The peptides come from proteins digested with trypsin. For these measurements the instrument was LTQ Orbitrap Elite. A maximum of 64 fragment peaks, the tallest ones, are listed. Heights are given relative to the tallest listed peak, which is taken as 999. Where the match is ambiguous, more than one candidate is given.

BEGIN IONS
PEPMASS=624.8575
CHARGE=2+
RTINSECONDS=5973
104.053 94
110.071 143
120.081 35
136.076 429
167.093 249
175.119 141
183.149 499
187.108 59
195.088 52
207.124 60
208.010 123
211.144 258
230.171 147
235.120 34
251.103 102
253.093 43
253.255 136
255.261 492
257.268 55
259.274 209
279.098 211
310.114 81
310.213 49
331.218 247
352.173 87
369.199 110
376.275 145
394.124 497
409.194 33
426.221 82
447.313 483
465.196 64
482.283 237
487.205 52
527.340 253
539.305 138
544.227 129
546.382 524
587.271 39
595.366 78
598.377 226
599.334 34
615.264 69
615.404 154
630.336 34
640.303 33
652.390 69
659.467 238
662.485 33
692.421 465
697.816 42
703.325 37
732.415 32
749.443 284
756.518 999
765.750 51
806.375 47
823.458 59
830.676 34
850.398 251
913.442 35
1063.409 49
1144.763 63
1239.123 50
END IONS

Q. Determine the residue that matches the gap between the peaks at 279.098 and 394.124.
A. It works out to 115.026, which fits aspartate (D) (residue mass 115.027).

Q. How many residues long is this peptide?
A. 9 residues.

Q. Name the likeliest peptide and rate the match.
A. YDDVPLVAK[TMT6plex] (confidence 0.99)

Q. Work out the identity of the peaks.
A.
imm(Y) 136.076
intact tag 230.171
a2+ 251.103
b2+ 279.098
int(VPL) 310.213
y1+ 376.275
b3+ 394.124
y2+ 447.313
y3+ 546.382
y4+ 659.467
b6+ 703.325
y5+ 756.518

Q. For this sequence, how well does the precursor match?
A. Calculation gives m/z 624.8555, hence an error of +3.2 ppm.

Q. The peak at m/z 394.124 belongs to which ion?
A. The ion observed at m/z 394.124 is b3+. It represents the first 3 residues (YDD), charge 1+.

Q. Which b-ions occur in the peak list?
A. b2, b3 and b6.